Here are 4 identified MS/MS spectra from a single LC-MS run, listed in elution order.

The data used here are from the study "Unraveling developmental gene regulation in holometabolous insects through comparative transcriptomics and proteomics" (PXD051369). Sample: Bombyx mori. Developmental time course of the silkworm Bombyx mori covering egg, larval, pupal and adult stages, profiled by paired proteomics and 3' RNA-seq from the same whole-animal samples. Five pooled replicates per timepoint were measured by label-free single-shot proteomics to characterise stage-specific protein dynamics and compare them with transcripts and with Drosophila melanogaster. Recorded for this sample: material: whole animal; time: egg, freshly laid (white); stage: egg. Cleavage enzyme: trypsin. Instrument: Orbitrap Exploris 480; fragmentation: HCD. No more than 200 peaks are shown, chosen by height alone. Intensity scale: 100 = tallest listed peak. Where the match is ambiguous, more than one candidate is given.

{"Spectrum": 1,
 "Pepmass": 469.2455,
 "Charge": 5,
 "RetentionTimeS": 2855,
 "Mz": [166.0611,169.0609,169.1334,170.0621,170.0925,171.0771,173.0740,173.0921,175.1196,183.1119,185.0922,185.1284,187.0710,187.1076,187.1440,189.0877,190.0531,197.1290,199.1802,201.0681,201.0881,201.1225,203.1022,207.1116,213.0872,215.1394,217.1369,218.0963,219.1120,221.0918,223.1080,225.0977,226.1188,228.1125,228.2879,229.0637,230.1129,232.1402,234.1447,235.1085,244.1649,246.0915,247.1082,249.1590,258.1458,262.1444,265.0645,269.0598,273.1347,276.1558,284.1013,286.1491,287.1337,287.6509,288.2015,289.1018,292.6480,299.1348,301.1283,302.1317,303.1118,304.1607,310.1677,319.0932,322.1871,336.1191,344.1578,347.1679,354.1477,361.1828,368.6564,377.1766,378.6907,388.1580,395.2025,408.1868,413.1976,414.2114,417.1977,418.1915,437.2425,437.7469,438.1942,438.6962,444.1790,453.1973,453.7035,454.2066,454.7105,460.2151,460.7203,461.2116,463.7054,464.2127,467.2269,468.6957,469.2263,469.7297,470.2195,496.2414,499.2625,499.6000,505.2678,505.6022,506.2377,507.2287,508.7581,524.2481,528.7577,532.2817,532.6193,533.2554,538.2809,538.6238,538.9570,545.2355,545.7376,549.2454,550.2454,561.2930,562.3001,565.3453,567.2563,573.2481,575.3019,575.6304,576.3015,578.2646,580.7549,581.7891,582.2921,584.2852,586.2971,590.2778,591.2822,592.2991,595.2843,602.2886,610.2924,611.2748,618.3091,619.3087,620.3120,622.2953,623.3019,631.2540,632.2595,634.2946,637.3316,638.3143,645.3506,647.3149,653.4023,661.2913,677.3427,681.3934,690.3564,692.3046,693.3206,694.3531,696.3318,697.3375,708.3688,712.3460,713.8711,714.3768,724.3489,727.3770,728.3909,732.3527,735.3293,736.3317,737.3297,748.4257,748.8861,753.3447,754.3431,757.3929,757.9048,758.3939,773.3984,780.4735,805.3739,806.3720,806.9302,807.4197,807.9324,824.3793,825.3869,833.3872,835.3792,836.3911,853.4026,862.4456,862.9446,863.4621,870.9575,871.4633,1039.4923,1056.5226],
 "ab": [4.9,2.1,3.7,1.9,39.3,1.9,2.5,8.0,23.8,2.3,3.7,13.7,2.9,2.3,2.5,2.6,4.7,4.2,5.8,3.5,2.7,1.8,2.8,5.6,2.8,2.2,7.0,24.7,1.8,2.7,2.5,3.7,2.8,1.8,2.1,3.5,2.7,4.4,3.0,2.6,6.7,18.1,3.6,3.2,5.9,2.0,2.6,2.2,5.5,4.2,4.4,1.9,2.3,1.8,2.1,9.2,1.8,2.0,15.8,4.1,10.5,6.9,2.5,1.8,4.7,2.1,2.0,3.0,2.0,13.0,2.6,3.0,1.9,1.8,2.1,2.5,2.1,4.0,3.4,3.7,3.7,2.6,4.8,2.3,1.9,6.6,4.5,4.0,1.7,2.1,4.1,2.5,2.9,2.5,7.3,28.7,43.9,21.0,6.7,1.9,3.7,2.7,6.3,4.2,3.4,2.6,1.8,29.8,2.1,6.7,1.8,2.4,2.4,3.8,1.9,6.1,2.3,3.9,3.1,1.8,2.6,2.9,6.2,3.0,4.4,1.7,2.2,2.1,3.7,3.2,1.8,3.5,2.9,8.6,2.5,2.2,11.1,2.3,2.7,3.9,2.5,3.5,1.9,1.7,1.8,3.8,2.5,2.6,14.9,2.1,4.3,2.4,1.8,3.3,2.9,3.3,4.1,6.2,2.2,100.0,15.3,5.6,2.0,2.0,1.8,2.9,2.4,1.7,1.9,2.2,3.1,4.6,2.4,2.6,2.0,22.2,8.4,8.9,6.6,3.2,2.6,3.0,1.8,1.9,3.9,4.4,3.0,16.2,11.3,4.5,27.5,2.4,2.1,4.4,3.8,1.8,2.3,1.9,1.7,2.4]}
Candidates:
1. LYHSTQVSVRPLQHTQYER	90%
Chemical formula: C103H160N32O31; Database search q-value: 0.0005; Precursor neutral mass: 2341.191 Da
Fragment ions: y1+ at 175.1196 | a2+ at 249.1590 | y2-H2O+ at 286.1491 | y2-NH3+ at 287.1337 | b5-H2O++ at 292.6480 | y2+ at 304.1607 | y6-H2O++ at 408.1868 | b3+ at 414.2114 | y6++ at 417.1977 | y3+ at 467.2269 | b9-H2O++ at 499.2625 | y12+++ at 505.2678 | y12+++ iso1 at 505.6022 | y8-H2O++ at 528.7577 | y4-NH3+ at 578.2646 | b5-H2O+ at 584.2852 | y9++ at 586.2971 | y4+ at 595.2843 | b5+ at 602.2886 | y5+ at 696.3318 | y5+ iso1 at 697.3375 | b6-H2O+ at 712.3460 | y11++ at 713.8711 | y11++ iso1 at 714.3768 | y12-NH3++ at 748.8861 | y12++ at 757.3929 | y13++ at 806.9302 | y6+ at 833.3872 | y14-NH3++ at 862.4456 | y14-NH3++ iso1 at 862.9446 | y14++ at 870.9575 | y14++ iso1 at 871.4633 | y8-H2O+ at 1056.5226
Probable co-eluting peptide: NMGLYGER [z=2] - b2+ at 246.0915 | b3+ at 303.1118 | y3+ at 361.1828 | y4+ at 524.2481 | y5+ at 637.3316 | y6+ at 694.3531 | y7+ at 825.3869

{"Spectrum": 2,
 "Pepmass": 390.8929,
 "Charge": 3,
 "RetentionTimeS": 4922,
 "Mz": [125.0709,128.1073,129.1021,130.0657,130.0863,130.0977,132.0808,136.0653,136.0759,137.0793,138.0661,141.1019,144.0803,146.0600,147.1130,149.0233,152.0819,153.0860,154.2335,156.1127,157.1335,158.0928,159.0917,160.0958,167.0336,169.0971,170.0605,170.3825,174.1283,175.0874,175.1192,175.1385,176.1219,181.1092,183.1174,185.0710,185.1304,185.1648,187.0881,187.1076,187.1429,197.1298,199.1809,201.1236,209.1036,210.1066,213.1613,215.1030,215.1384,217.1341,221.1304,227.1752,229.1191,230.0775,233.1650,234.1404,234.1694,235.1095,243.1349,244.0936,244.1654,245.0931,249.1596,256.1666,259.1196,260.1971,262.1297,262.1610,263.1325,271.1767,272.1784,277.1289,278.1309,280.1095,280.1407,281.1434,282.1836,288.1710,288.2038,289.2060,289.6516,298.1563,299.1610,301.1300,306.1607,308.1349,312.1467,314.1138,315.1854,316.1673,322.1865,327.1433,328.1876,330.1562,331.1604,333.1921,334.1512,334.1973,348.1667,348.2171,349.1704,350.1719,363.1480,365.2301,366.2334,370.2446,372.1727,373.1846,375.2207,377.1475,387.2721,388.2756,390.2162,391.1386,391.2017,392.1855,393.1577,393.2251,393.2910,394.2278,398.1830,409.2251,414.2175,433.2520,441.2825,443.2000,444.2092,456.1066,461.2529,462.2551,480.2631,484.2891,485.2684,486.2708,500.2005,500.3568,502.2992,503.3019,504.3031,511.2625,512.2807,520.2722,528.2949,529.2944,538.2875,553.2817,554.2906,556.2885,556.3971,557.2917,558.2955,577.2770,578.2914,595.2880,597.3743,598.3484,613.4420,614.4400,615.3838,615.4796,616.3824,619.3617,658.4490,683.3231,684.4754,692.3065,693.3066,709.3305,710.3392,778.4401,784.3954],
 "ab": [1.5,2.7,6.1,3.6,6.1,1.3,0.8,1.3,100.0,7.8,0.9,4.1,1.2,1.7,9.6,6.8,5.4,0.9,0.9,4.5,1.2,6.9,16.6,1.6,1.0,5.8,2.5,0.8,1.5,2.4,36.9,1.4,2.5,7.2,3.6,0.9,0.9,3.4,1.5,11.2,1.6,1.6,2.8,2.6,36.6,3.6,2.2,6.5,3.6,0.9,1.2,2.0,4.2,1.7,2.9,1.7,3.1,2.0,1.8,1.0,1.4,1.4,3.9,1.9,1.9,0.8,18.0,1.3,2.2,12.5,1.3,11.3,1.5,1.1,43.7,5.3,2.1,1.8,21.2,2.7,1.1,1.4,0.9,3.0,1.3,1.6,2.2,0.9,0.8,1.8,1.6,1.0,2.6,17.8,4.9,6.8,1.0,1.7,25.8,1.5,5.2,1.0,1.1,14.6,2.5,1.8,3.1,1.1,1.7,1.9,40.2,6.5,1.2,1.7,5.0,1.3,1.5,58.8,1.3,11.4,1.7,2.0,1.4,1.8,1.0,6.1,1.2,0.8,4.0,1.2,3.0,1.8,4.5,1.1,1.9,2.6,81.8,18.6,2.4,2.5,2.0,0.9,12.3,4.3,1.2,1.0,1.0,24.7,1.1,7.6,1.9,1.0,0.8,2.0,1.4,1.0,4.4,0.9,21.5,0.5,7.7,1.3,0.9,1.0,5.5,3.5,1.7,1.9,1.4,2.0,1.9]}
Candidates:
1. HAAIYLDVLR	99%
Chemical formula: C54H87N15O14; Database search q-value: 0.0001; Precursor neutral mass: 1169.657 Da
Fragment ions: imm. Y at 136.0759 | imm. Y iso1 at 137.0793 | internal AI-CO at 157.1335 | y1-NH3+ at 158.0928 | y1+ at 175.1192 | y1+ iso1 at 176.1219 | a2+ at 181.1092 | internal AI at 185.1304 | internal VL-CO at 185.1648 | internal DV-CO at 187.1076 | internal LD-CO at 201.1236 | b2+ at 209.1036 | b2+ iso1 at 210.1066 | internal VL at 213.1613 | internal DV at 215.1030 | internal LD at 229.1191 | internal AAI at 256.1666 | b3-H2O+ at 262.1297 | b3-H2O+ iso1 at 263.1325 | y2-NH3+ at 271.1767 | y2-NH3+ iso1 at 272.1784 | b3+ at 280.1407 | b3+ iso1 at 281.1434 | y2+ at 288.2038 | y2+ iso1 at 289.2060 | internal LDV at 328.1876 | a4+ at 365.2301 | a4+ iso1 at 366.2334 | y3-NH3+ at 370.2446 | y3+ at 387.2721 | y3+ iso1 at 388.2756 | internal YLD at 392.1855 | b4+ at 393.2251 | b4+ iso1 at 394.2278 | y4-H2O+ at 484.2891 | y4-NH3+ at 485.2684 | y4-NH3+ iso1 at 486.2708 | y4+ at 502.2992 | y4+ iso1 at 503.3019 | y4+ iso2 at 504.3031 | a5+ at 528.2949 | a5+ iso1 at 529.2944 | b5+ at 556.2885 | b5+ iso1 at 557.2917 | b5+ iso2 at 558.2955 | y5-H2O+ at 597.3743 | y5+ at 615.3838 | y5+ iso1 at 616.3824 | y6+ at 778.4401 | b7+ at 784.3954

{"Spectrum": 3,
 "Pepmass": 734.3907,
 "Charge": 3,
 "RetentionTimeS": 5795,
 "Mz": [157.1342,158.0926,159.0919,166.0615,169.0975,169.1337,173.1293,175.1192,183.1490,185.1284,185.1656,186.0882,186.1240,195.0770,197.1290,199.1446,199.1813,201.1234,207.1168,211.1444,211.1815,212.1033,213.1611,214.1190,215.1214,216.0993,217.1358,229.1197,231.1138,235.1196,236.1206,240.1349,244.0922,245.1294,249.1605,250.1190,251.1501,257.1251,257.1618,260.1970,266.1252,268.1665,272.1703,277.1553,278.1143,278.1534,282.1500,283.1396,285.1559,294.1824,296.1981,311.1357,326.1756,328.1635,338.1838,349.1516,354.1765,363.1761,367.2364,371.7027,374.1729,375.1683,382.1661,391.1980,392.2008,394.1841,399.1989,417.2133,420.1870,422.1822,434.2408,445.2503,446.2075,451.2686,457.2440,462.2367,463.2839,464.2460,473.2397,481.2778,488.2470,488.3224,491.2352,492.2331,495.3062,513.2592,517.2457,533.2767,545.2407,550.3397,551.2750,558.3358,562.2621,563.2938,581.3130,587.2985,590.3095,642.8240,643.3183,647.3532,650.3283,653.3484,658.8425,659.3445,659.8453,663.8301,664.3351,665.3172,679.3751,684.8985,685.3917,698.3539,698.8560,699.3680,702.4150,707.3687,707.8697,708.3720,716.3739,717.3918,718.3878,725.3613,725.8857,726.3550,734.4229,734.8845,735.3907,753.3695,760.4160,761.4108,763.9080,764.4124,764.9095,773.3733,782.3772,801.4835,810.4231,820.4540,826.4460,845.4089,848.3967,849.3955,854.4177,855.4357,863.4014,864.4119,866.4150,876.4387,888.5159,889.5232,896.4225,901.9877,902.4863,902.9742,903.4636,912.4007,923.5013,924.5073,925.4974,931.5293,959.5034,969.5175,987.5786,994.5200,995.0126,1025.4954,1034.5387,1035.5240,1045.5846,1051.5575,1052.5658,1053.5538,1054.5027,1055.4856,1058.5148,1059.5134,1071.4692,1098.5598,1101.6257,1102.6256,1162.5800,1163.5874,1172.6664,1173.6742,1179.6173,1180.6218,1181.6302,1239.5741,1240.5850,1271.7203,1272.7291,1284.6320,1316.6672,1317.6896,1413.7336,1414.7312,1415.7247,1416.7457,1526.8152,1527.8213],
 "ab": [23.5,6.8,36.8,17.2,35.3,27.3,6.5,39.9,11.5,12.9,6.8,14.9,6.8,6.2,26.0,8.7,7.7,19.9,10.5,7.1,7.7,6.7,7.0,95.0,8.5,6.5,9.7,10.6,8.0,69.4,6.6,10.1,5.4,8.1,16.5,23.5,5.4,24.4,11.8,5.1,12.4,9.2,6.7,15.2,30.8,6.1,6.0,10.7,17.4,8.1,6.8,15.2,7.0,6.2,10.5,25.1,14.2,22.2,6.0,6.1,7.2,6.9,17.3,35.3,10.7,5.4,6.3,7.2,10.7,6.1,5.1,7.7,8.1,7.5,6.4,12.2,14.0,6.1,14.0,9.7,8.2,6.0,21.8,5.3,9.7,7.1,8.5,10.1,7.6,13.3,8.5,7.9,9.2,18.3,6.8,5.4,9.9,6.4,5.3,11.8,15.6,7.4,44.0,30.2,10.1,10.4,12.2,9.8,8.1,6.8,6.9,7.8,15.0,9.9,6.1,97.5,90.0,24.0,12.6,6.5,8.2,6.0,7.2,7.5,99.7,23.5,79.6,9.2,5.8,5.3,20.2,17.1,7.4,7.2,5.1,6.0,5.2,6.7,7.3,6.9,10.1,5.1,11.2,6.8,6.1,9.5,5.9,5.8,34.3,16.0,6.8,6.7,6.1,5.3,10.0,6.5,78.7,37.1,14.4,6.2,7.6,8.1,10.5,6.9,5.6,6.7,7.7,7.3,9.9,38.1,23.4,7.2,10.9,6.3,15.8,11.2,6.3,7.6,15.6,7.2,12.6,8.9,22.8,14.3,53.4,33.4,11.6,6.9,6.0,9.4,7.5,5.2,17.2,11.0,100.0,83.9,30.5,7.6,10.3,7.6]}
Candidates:
1. AAAANYIIPHQQPFEVLYR	99%
Chemical formula: C103H153N27O27; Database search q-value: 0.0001; Precursor neutral mass: 2200.150 Da
Fragment ions: y1-NH3+ at 158.0926 | y1+ at 175.1192 | internal IP-CO at 183.1490 | internal VL-CO at 185.1656 | internal AN at 186.0882 | a3+ at 186.1240 | internal EV-CO at 201.1234 | internal IP at 211.1444 | internal VL at 213.1611 | b3+ at 214.1190 | b3+ iso1 at 215.1214 | internal PF-CO at 217.1358 | internal EV at 229.1197 | internal PH at 235.1196 | internal PH iso1 at 236.1206 | internal PF at 245.1294 | internal YI-CO at 249.1605 | internal NY-CO at 250.1190 | internal QQ at 257.1251 | a4+ at 257.1618 | internal HQ at 266.1252 | internal YI at 277.1553 | internal NY at 278.1143 | b4+ at 285.1559 | internal AAAN at 328.1635 | y2+ at 338.1838 | internal ANY at 349.1516 | internal QQP at 354.1765 | internal PHQ at 363.1761 | internal PFE at 374.1729 | internal NYI at 391.1980 | internal NYI iso1 at 392.2008 | internal HQQ at 394.1841 | b5+ at 399.1989 | internal AANY at 420.1870 | y3-NH3+ at 434.2408 | y3+ at 451.2686 | internal ANYI at 462.2367 | internal PFEV at 473.2397 | internal PHQQ at 491.2352 | b6-NH3+ at 545.2407 | y4+ at 550.3397 | b6+ at 562.2621 | y9-H2O++ at 581.3130 | y9++ at 590.3095 | y10-NH3++ at 650.3283 | y10++ at 658.8425 | y10++ iso1 at 659.3445 | y10++ iso2 at 659.8453 | y5+ at 679.3751 | y11-NH3++ at 698.8560 | y11++ at 707.3687 | y11++ iso1 at 707.8697 | y11++ iso2 at 708.3720 | y12++ at 763.9080 | y12++ iso1 at 764.4124 | y12++ iso2 at 764.9095 | y13++ at 820.4540 | y6+ at 826.4460 | y14++ at 901.9877 | y14++ iso1 at 902.4863 | y7+ at 923.5013 | y7+ iso1 at 924.5073 | y16++ at 994.5200 | y8-NH3+ at 1034.5387 | y8+ at 1051.5575 | y8+ iso1 at 1052.5658 | y9+ at 1179.6173 | y9+ iso1 at 1180.6218 | y9+ iso2 at 1181.6302 | y10+ at 1316.6672 | y11+ at 1413.7336 | y11+ iso1 at 1414.7312 | y11+ iso2 at 1415.7247 | y12+ at 1526.8152 | y12+ iso1 at 1527.8213

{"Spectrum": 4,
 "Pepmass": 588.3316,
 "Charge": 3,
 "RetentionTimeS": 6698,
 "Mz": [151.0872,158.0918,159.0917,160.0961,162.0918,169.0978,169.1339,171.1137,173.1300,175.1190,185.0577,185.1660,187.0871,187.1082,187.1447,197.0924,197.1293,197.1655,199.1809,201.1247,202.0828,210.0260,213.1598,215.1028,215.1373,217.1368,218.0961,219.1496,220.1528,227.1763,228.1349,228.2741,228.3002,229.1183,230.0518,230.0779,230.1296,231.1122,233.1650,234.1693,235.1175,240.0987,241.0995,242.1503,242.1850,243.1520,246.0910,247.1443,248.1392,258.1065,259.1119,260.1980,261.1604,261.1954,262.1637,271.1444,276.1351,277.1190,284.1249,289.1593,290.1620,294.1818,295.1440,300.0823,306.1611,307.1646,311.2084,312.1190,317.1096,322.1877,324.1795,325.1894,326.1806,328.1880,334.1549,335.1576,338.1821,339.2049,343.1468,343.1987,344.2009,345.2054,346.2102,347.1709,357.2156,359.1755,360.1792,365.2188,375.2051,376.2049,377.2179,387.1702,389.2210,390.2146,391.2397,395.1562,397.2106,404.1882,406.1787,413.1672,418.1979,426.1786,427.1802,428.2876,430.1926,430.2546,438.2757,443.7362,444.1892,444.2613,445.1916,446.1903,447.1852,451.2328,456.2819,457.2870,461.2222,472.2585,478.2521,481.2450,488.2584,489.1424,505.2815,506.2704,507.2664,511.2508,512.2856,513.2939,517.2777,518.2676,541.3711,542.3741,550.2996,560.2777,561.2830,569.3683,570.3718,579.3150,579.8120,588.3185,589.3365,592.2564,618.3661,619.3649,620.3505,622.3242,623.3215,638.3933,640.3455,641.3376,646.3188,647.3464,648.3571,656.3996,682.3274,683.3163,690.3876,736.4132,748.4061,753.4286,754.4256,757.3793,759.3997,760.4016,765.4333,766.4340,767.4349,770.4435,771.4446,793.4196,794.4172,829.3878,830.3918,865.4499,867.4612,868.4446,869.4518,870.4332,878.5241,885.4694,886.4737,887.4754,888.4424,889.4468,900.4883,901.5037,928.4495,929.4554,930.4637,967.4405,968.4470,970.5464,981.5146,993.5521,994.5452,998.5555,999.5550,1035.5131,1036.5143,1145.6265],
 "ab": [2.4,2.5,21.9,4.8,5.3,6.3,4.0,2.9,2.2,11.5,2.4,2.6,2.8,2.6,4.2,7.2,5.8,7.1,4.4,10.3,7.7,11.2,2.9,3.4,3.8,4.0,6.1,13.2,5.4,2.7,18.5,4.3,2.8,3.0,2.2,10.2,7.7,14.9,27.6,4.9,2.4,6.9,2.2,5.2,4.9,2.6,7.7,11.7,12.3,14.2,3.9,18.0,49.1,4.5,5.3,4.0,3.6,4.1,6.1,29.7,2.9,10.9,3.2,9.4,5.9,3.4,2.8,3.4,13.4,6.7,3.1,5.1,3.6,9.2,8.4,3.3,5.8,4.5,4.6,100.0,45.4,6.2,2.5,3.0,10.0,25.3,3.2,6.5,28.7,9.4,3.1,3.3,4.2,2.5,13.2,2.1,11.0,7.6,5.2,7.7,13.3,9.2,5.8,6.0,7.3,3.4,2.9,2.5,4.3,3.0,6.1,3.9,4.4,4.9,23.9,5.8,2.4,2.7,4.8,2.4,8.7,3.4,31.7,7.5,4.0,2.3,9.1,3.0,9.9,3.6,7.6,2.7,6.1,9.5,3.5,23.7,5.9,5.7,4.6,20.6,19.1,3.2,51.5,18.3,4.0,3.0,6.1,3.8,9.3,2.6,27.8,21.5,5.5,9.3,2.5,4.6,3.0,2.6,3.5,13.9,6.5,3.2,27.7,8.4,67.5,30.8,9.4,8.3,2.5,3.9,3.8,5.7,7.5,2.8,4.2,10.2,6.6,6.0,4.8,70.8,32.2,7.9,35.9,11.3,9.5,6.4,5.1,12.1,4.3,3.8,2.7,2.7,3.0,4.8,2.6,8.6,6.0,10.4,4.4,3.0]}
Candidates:
1. KLDVLSNDLFINMLK	99%
Chemical formula: C80H135N19O23S; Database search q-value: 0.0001; Precursor neutral mass: 1761.973 Da
Fragment ions: b2+ at 242.1850 | y2+ at 260.1980 | internal SND at 317.1096 | internal LDV at 328.1880 | b3-H2O+ at 339.2049 | b3+ at 357.2156 | internal INM at 359.1755 | internal INM iso1 at 360.1792 | internal FIN at 375.2051 | internal FIN iso1 at 376.2049 | y3+ at 391.2397 | a4+ at 428.2876 | internal LSND at 430.1926 | b4-H2O+ at 438.2757 | b4+ at 456.2819 | b4+ iso1 at 457.2870 | internal INML at 472.2585 | y4-NH3+ at 488.2584 | y4+ at 505.2815 | a5+ at 541.3711 | a5+ iso1 at 542.3741 | b5+ at 569.3683 | b5+ iso1 at 570.3718 | y5+ at 618.3661 | y5+ iso1 at 619.3649 | b6-H2O+ at 638.3933 | b6+ at 656.3996 | y6-NH3+ at 748.4061 | y6+ at 765.4333 | y6+ iso1 at 766.4340 | y6+ iso2 at 767.4349 | b7+ at 770.4435 | b7+ iso1 at 771.4446 | b8-H2O+ at 867.4612 | b8-NH3+ at 868.4446 | b8-NH3+ iso1 at 869.4518 | y7+ at 878.5241 | b8+ at 885.4694 | b8+ iso1 at 886.4737 | b8+ iso2 at 887.4754 | y8+ at 993.5521 | b9+ at 998.5555 | b9+ iso1 at 999.5550 | b10+ at 1145.6265